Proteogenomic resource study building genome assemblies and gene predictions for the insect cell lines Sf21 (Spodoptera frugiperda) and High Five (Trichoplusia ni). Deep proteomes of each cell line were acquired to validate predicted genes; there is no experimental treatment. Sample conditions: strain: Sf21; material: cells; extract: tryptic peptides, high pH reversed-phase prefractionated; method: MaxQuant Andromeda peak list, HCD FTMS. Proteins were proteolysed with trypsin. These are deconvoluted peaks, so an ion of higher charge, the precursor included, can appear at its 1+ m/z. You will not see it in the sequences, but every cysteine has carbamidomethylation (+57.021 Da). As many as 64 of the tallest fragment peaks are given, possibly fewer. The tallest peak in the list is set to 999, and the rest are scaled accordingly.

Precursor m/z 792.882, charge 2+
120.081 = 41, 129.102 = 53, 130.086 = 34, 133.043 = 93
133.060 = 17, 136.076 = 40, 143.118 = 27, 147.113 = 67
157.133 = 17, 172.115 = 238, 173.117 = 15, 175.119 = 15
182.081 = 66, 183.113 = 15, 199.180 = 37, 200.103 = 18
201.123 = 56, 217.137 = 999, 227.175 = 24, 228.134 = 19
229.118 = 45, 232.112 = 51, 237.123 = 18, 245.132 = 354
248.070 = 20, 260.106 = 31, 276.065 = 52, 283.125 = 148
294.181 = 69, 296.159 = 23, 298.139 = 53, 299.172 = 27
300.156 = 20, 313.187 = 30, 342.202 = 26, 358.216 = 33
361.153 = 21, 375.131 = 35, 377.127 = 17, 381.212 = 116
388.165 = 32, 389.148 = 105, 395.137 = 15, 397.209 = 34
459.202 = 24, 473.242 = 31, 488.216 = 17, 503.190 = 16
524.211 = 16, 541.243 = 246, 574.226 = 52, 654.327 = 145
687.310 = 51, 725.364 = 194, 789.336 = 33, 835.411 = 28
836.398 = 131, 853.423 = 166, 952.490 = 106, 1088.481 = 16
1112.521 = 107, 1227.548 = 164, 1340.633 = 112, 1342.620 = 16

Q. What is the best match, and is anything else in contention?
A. MILDCVQALCSFK [confident]

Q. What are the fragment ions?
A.
  120.081 imm. F
  129.102 y1-H2O
  130.086 y1-NH3
  133.043 imm. C(cam)
  147.113 y1
  199.180 internal IL-CO
  200.103 internal QA
  201.123 internal LD-CO
  217.137 a2
  227.175 internal IL
  228.134 internal VQ
  229.118 internal LD
  232.112 internal CV-CO
  245.132 b2
  248.070 internal CS
  260.106 internal CV
  276.065 internal DC
  294.181 y2
  299.172 internal VQA
  313.187 internal QAL
  342.202 internal ILD
  358.216 b3
  361.153 internal LCS
  375.131 internal DCV
  377.127 internal CSF-H2O
  381.212 y3
  388.165 internal CVQ
  389.148 internal LDC
  395.137 internal CSF
  459.202 internal CVQA
  473.242 b4
  488.216 internal LDCV
  503.190 internal DCVQ
  541.243 y4
  654.327 y5
  725.364 y6
  835.411 y7-H2O
  836.398 y7-NH3
  853.423 y7
  952.490 y8
  1112.521 y9
  1227.548 y10
  1340.633 y11

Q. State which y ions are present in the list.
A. y1, y2, y3, y4, y5, y6, y7, y8, y9, y10 and y11.